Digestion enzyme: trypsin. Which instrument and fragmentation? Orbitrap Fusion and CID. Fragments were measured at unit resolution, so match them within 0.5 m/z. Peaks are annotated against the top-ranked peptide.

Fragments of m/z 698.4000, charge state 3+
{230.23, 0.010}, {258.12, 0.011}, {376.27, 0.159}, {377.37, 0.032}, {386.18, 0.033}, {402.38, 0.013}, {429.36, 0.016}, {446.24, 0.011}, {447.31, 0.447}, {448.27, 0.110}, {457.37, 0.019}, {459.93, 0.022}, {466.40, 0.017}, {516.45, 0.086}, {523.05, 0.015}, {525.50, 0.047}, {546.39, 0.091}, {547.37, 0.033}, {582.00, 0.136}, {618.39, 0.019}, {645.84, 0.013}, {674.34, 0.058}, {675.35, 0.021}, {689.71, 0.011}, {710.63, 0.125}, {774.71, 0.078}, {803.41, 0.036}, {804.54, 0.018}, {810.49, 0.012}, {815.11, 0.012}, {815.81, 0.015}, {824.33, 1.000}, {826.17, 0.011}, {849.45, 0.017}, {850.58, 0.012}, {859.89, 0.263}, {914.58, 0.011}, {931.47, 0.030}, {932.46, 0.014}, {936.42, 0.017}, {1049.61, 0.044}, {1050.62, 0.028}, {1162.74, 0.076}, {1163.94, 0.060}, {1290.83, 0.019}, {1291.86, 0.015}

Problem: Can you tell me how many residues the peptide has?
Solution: A total of 14 residues.

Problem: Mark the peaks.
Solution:
  376.27 y1 +K(tmt)
  447.31 y2 +A
  546.39 y3 +V
  674.34 y4 +Q
  803.41 y5 +E
  931.47 y6 +Q
  618.39 b3 +(tmt)-QFL
  849.45 b5 +C(cam)A
  1049.61 b7 +SL
  525.50 b7++
  1162.74 b8 +I
  582.00 b8++
  710.63 b10++ +QE
  774.71 b11++ +Q
  824.33 b12++ +V
  516.45 b7-H2O++
  377.37 y1 isotope
  448.27 y2 isotope
  547.37 y3 isotope
  675.35 y4 isotope
  804.54 y5 isotope
  932.46 y6 isotope
  1050.62 b7 isotope
  1163.94 b8 isotope

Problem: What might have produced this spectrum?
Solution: (tmt)-QFLC(cam)ASLIQEQVAK(tmt)
Confidence in the match: almost certain
Other contenders: none found

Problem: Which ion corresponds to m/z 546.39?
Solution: Identity of m/z 546.39: y3 - the last 3 residues (VAK), charge 1+.

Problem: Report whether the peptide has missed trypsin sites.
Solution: No, none.

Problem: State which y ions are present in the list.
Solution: y1, y2, y3, y4, y5 and y6.

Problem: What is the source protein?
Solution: Uncharacterized protein (PAPYR_3548, A0ABQ8UNZ8), residues 99 to 112.